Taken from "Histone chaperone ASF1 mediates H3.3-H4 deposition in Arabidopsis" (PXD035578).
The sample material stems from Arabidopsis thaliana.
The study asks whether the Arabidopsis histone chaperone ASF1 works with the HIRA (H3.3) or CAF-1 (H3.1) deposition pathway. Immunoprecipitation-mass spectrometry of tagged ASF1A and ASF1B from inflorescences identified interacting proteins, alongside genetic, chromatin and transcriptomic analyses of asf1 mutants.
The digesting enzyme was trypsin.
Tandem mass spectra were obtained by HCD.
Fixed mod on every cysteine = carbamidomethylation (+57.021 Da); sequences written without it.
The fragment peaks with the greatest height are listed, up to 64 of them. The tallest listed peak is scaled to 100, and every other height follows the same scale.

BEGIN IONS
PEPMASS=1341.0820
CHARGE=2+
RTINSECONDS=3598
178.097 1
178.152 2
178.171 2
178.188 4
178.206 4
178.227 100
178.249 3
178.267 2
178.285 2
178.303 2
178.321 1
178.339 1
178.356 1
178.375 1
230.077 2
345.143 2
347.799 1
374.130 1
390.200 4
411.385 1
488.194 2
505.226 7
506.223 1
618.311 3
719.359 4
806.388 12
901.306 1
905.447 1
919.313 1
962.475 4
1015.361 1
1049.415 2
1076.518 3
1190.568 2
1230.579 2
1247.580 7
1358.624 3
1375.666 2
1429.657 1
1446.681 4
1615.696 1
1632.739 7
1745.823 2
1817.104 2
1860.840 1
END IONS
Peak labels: 390.200 is y3, 505.226 is y4, 618.311 is y5, 719.359 is y6, 806.388 is y7, 905.447 is y8, 962.475 is y9, 1076.518 is y10, 1190.568 is y11, 1247.580 is y12, 1375.666 is y13, 1446.681 is y14, 1632.739 is y16, 1745.823 is y17, 230.077 is b2, 374.130 is b4, 1049.415 is b10, 488.194 is y4-17, 1230.579 is y12-17, 1358.624 is y13-17, 1429.657 is y14-17, 1615.696 is y16-17, 919.313 is b9-17
First choice: NDGSSMTENLGEAQGNNGVSTIDNEK - near certain, 99%
Mods: none; Monoisotopic mass: 2680.1518 Da; Precursor mass error: -0.9 ppm; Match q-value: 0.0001; Order not fixed by the main ion series: N1-D2, G3-S4, S5-N9, G11-E12, N24-K26